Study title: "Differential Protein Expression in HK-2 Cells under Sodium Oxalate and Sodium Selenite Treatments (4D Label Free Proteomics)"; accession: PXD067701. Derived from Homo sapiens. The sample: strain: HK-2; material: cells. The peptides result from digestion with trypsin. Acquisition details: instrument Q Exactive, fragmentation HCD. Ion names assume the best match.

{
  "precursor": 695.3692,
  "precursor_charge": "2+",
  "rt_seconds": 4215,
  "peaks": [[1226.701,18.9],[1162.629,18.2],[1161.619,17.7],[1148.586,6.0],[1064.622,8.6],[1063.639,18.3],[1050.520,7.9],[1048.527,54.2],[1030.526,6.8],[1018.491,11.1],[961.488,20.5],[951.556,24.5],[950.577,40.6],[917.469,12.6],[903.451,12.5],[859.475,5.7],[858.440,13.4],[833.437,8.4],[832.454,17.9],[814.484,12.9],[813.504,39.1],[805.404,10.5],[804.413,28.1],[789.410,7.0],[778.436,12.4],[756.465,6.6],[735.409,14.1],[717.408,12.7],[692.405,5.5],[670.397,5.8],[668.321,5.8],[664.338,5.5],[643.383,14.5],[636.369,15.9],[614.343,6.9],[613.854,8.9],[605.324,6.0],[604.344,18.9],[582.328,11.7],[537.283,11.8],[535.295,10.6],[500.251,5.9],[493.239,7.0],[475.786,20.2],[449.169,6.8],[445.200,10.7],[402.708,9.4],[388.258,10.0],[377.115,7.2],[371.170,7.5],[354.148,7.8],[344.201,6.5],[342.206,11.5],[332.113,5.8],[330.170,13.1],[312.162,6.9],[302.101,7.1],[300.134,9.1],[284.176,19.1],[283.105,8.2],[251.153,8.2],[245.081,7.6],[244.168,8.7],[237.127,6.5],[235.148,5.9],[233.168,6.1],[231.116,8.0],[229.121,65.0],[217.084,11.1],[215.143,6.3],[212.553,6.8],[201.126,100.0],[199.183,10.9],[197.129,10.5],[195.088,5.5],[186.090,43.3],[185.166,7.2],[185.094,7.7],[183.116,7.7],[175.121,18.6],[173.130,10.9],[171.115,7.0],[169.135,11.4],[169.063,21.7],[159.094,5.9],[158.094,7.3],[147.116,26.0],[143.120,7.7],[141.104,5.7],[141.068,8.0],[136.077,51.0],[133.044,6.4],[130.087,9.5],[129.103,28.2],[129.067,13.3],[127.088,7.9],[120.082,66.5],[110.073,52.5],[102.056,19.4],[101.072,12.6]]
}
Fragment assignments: 101.072 (imm. Q), 102.056 (imm. E), 129.103 (y1-H2O), 130.087 (y1-NH3), 147.116 (y1), 201.126 (a2), 229.121 (b2), 330.170 (ISE internal), 332.113 (SED internal), 342.206 (b3), 388.258 (y3), 445.200 (ISED internal), 604.344 (y5), 717.408 (y6), 832.454 (y7), 961.488 (y8), 1030.526 (y9-H2O), 1048.527 (y9), 1161.619 (y10), 1162.629 (y10 M+1)
ID: DIISEDISELQK
Confidence in the match: 99%
Calculated monoisotopic mass: 1388.7035 Da | Precursor error: +14.6 ppm | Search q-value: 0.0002 | Source protein: Nucleoporin p54 (NUP54, Q7Z3B4) | Position in protein: 352-363 | Species: Homo sapiens | Precursor neutral mass: 1388.724 Da | Peptide ends: one end was not made by the enzyme | Residues whose order the peaks leave open: D1-I2, S8-E9, L10-Q11